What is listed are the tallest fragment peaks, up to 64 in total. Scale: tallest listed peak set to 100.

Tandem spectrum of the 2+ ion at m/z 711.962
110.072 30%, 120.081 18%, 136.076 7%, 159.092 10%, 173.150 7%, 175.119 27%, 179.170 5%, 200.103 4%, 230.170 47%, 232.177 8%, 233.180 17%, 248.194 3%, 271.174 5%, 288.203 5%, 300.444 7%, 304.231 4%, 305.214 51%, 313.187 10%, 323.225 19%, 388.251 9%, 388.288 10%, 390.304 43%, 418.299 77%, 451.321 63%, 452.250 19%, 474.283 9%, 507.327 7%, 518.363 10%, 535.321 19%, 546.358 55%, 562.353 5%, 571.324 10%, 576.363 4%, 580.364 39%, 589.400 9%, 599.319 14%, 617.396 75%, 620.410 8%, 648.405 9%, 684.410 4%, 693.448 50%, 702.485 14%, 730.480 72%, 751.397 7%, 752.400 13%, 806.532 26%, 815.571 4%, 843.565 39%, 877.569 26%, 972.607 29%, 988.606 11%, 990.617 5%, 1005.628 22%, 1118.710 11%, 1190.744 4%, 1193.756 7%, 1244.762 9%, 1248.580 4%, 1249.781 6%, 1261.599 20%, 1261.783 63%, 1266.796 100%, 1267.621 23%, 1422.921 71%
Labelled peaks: 451.32 y1, 580.36 y2, 693.45 y3, 806.53 y4, 877.57 y5, 1005.63 y6, 418.30 b1, 546.36 b2, 617.40 b3, 730.48 b4, 843.57 b5, 972.61 b6, 562.35 y2-H2O, 988.61 y6-NH3, 390.30 a1, 518.36 a2, 589.40 a3, 702.49 a4, 815.57 a5, 1422.92 prec, 200.10 QA internal, 313.19 QAL internal, 305.21 cleaved tag
Peptide call: [TMTpro]-LQALLEK[TMTpro] (90%) / [TMTpro]-IQAILEK[TMTpro] (5%)
Mods: a TMTpro tag on the N-terminus and a TMTpro tag on K7
Share of listed intensity explained: 57%
Backbone bonds with an ion: 6 of 6
Neutral mass: 1421.909 Da
Residues the ladder does not order: none

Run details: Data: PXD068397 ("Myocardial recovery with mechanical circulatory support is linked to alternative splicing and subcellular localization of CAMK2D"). The sample is from Homo sapiens. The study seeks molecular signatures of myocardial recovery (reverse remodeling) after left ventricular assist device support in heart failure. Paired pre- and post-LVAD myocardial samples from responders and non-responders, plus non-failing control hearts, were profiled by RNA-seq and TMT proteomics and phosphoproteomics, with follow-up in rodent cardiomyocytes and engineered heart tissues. Digestion: trypsin. The instrument used was Q Exactive HF-X. Note that fragments of known charge are reported as if singly charged.